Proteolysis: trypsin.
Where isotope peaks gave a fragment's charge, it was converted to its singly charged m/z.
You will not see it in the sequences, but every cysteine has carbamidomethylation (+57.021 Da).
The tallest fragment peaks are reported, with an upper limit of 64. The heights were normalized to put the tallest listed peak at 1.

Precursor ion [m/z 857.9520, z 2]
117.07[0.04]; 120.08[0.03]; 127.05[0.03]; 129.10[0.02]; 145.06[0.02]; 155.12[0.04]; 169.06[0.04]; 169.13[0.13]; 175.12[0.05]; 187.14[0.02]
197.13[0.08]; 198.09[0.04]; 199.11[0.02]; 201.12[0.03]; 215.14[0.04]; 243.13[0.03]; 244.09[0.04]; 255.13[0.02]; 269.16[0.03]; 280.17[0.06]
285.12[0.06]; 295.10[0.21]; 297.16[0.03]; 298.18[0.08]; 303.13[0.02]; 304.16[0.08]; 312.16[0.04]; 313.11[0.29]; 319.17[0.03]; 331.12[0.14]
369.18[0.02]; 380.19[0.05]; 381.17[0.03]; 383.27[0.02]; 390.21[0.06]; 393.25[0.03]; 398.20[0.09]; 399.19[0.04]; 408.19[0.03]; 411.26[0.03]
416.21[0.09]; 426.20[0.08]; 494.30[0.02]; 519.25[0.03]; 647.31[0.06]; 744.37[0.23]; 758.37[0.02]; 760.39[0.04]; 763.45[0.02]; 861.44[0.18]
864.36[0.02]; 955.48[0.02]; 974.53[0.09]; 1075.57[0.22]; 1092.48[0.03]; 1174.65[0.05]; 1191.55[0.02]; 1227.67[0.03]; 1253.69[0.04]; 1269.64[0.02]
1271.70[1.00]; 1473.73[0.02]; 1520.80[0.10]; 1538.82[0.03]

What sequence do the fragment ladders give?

Precursor m/z = 857.9520, charge = 2+, neutral mass = 1713.889 Da.

Starting from water plus a proton (19.018), the y series reads from the C-terminus:
y1 175.12: +156.10 = R
y3 319.17: +144.05 = a mass that would fit G + S
y4 390.21: +71.04 = A
y5 519.25: +129.04 = E
y6 647.31: +128.06 = Q
y7 760.39: +113.08 = L/I
y8 861.44: +101.05 = T
y9 974.53: +113.09 = L/I
y10 1075.57: +101.04 = T
y11 1174.65: +99.08 = V
y12 1271.70: +97.05 = P
Spacing between the final y ion and MH+: 443.20 = a gap, not read here

Beginning at a proton (1.007), read the b ions from the N-terminus:
b 244.09: +243.08 = a mass that would fit D + Q, or E + N, or G + W
b 331.12: +87.03 = S

Given the precursor mass, the b ion at 331.12 and the y ion at 1271.70 break bonds that are 113.08 apart: L/I

Partial sequence: (243.08 Da)SLPVTLTLQEA(144.05 Da)R. Each L may be isoleucine.

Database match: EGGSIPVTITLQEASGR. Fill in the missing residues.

EGG weighs 243.086, for the gap of 243.08.
SG weighs 144.053, for the gap of 144.05.
Peptide mass: 1713.890 Da (calculated).

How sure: 0.99
Annotated peaks:
y1 +R 175.12
y3 +SG 319.17
y4 +A 390.21
y5 +E 519.25
y6 +Q 647.31
y7 +L 760.39
y8 +T 861.44
y9 +I 974.53
y10 +T 1075.57
y11 +V 1174.65
y12 +P 1271.70
b3 +EGG 244.09
b4 +S 331.12
y12-H2O 1253.69
b2-H2O 169.06
b4-H2O 313.11
b5-H2O 426.20
a4 303.13
internal GS-CO 117.07
internal GS-H2O 127.05
internal GS 145.06
internal PV-CO 169.13
internal TI-CO 187.14
internal PV 197.13
internal SI 201.12
internal TI 215.14
internal SIP-H2O 280.17
internal SIP 298.18
internal IPVT 411.26